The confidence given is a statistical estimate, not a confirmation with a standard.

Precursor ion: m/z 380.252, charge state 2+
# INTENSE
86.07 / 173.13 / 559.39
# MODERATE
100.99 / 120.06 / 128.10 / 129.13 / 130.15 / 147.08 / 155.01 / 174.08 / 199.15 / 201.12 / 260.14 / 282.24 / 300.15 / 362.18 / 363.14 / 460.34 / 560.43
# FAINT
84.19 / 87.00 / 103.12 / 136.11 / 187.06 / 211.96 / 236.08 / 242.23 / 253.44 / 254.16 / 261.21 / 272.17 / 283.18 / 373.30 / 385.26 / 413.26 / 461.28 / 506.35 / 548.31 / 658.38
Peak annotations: 147.08 -> y1 | 260.14 -> y2 | 373.30 -> y3 | 460.34 -> y4 | 559.39 -> y5 | 658.38 -> y6 | 201.12 -> b2 | 300.15 -> b3 | 129.13 -> y1-H2O | 242.23 -> y2-H2O | 282.24 -> b3-H2O | 173.13 -> a2 | 272.17 -> a3 | 86.07 -> imm L/I | 461.28 -> y4+i | 560.43 -> y5+i
Candidate: TVVSLLK 99%
Modified residues: none
Elemental formula: C35H66N8O10
Monoisotopic mass: 758.4902 Da
Intensity explained: 72%
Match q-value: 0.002
Order not shown by the fragments: none

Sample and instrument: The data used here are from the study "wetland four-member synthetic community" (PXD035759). Conditions of this sample: organism: Ruminiclostridium cellulolyticum + Desulfovibrio vulgaris + Methanospirillum hungatei + Methanosaeta concilii; strain: H10 + Hildenborough + JF-1 + GP6; material: cells (quad-culture cell pellet); medium: modified VM medium with 10 g/L cellulose. The protein sample was treated with trypsin for digestion. Setup: LTQ Orbitrap Elite, HCD. The fragment scans are low resolution (about ±0.5 m/z).